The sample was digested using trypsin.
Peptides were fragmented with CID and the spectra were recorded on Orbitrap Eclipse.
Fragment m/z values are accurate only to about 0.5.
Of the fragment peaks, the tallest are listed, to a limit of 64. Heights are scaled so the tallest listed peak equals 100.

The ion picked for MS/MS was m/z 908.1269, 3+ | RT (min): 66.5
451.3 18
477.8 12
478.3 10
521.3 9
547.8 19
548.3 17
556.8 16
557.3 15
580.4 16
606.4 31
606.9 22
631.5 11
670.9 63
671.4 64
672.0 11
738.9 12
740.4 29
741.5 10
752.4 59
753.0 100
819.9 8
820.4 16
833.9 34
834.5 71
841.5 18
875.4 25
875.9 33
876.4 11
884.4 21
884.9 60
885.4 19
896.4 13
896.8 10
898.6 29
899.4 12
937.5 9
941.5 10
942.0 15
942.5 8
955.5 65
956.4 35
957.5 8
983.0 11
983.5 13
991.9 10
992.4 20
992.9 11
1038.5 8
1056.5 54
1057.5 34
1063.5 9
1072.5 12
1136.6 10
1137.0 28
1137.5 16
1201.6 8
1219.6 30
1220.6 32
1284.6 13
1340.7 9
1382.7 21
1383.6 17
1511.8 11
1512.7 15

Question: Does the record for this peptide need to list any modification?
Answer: Yes. Mods: a TMTpro tag on the N-terminus, carbamidomethylation on C18 and a TMTpro tag on K20.

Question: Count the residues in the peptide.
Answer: Peptide length = 20 residues.

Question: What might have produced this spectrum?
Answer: (+304.21)-GLGVHADSAVEYYTGGTC(+57.02)EK(+304.21)
Confidence: 0.99
Competing matches: none

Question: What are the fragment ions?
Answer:
y1: 451.3
b7^2+: 477.8
b8^2+: 521.3
b9^2+: 556.8
y2: 580.4
b10^2+: 606.4
b4: 631.5
b11^2+: 671.4
y3: 740.4
y3 iso1: 741.5
b12^2+: 752.4
b13^2+: 833.9
y4: 841.5
b14-H2O^2+: 875.4
b14^2+: 884.4
y5: 898.6
y5 iso1: 899.4
b16^2+: 941.5
y6: 955.5
y6 iso1: 956.4
b17-H2O^2+: 983.0
b17^2+: 991.9
y7-H2O: 1038.5
y7: 1056.5
y7 iso1: 1057.5
b19^2+: 1137.0
y8-H2O: 1201.6
y8: 1219.6
b11: 1340.7
y9: 1382.7
y9 iso1: 1383.6
y10: 1511.8

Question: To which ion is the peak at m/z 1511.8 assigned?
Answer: m/z: 1511.8 | Ion: y10 | Description: the last 10 residues (EYYTGGTCEK), charge 1+

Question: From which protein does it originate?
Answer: Alpha-galactosidase (KY5_0888, A0A291Q335), residues 597 to 616.